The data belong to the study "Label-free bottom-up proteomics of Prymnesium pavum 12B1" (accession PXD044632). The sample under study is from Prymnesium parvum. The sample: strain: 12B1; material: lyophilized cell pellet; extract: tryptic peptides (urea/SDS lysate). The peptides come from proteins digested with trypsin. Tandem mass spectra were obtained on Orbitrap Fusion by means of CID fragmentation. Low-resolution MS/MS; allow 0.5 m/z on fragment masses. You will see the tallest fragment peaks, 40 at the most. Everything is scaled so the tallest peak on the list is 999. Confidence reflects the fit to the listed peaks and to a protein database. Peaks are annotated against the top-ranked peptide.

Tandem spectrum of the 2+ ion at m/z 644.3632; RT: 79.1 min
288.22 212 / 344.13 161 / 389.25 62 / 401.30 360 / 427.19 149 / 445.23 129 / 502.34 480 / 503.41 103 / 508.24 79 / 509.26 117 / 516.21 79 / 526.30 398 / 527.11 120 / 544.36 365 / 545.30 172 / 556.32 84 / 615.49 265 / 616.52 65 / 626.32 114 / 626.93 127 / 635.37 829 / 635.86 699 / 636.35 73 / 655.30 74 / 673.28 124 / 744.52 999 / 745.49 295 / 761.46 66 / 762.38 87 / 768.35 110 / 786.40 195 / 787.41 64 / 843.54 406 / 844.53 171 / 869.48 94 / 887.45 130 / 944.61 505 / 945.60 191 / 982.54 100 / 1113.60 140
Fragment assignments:
  288.22 y2 +IR
  401.30 y3 +L
  502.34 y4 +T
  615.49 y5 +L
  744.52 y6 +E
  843.54 y7 +V
  944.61 y8 +T
  344.13 b4
  445.23 b5 +T
  544.36 b6 +V
  673.28 b7 +E
  786.40 b8 +L
  887.45 b9 +T
  1113.60 b11 +LI
  556.32 y10-18^2+
  427.19 b5-18
  526.30 b6-18
  655.30 b7-18
  768.35 b8-18
  869.48 b9-18
  982.54 b10-18
  516.21 a6
  635.37 precursor-18^2+
  503.41 y4 iso1
  527.11 b6-18 iso1
  545.30 b6 iso1
  616.52 y5 iso1
  745.49 y6 iso1
  787.41 b8 iso1
  844.53 y7 iso1
  945.60 y8 iso1
Best candidate: ASGQTVELTLIR (secure)
PTMs: none
Molecular formula: C55H98N16O19
Error: -5.9 ppm
Matched intensity: 84%
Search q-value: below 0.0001
Protein match: Calmodulin (AB1Y20_001329, A0AB34KD48)
Location: 999-1010
Organism: Prymnesium parvum
Precursor neutral mass: 1286.712 Da
Order not shown by the fragments: A1-Q4